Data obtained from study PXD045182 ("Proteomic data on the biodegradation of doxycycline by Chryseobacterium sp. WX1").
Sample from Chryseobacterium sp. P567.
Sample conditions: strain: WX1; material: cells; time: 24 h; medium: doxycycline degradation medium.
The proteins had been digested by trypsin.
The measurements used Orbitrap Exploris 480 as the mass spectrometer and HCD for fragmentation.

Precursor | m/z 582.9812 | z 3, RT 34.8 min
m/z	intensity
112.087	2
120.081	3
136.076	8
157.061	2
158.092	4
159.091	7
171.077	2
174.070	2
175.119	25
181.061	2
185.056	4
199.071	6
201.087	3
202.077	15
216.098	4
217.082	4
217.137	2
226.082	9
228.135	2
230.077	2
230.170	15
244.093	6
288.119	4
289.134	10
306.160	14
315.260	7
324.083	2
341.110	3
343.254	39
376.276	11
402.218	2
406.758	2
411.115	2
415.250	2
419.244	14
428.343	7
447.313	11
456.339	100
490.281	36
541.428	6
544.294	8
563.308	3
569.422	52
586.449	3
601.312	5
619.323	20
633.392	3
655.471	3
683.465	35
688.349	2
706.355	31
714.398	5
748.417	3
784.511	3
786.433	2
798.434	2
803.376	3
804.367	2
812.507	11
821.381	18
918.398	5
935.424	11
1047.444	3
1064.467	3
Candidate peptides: {"[TMT6plex]-LLINENDSEALMR": 0.99}
Elemental formula: C71[13C]4H128N19[15N]O25S
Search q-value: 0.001
Neutral mass: 1745.922 Da
Stretches of unproven order: none
Peak labels: 112.087 immonium R-NH3; 158.092 y1-NH3; 175.119 y1; 199.071 SE-H2O internal; 201.087 EA internal; 216.098 NE-CO internal; 217.082 SE internal; 226.082 NE-H2O internal; 228.135 IN internal; 230.077 ND internal; 230.170 intact tag; 244.093 NE internal; 288.119 SEA internal; 289.134 y2-NH3; 306.160 y2; 315.260 a1; 343.254 b1; 402.218 y3-NH3; 419.244 y3; 428.343 a2; 456.339 b2; 490.281 y4; 541.428 a3; 569.422 b3; 601.312 y5-H2O; 619.323 y5; 655.471 a4; 683.465 b4; 688.349 y6-H2O; 706.355 y6; 784.511 a5; 803.376 y7-H2O; 812.507 b5; 821.381 y7; 918.398 y8-NH3; 935.424 y8; 1047.444 y9-NH3; 1064.467 y9